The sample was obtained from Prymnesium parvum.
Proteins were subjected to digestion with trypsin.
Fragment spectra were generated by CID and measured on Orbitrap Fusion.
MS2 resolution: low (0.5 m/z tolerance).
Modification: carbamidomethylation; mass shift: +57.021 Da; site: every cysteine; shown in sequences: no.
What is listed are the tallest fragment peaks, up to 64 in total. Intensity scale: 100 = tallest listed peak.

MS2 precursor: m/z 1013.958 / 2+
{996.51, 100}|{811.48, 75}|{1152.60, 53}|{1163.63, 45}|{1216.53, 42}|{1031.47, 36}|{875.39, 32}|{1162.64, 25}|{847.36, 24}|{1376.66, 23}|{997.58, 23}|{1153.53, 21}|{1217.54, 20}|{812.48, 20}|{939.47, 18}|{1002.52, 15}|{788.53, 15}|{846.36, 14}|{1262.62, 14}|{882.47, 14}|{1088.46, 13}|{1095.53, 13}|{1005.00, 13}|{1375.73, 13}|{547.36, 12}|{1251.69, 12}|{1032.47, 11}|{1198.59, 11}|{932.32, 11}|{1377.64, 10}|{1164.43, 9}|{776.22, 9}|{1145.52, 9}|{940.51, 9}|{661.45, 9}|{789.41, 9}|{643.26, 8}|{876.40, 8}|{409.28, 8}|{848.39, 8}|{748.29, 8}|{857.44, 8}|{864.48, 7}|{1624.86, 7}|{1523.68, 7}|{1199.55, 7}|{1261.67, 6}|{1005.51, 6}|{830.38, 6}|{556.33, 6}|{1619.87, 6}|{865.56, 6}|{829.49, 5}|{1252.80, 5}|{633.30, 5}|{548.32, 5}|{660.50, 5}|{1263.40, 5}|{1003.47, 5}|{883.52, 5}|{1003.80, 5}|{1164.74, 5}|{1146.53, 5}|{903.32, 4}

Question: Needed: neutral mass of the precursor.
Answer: It comes to 2025.901 Da, via (m/z − 1.00728) × 2.

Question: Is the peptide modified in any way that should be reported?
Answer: Modifications to report: none.

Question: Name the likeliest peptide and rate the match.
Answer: GAEEMEEVGVGGAPASFSFR [99%]

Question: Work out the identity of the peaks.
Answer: 409.28 is y3+, 556.33 is y4+, 643.26 is y5+, 811.48 is y7+, 882.47 is y8+, 939.47 is y9+, 996.51 is y10+, 1095.53 is y11+, 1152.60 is y12+, 1251.69 is y13+, 776.22 is b7+, 875.39 is b8+, 932.32 is b9+, 1031.47 is b10+, 1088.46 is b11+, 1145.52 is b12+, 1216.53 is b13+, 864.48 is y8-H2O+, 857.44 is b8-H2O+, 1198.59 is b13-H2O+, 748.29 is a7+, 847.36 is a8+, 1005.00 is precursor-H2O++, 812.48 is y7+ isotope, 876.40 is b8+ isotope, 883.52 is y8+ isotope, 940.51 is y9+ isotope, 997.58 is y10+ isotope, 1032.47 is b10+ isotope, 1146.53 is b12+ isotope, 1153.53 is y12+ isotope, 1217.54 is b13+ isotope, 1252.80 is y13+ isotope

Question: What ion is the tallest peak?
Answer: Assignment for m/z 996.51: y10+, i.e. the last 10 residues (GGAPASFSFR), charge 1+.

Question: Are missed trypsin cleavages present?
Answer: No missed sites.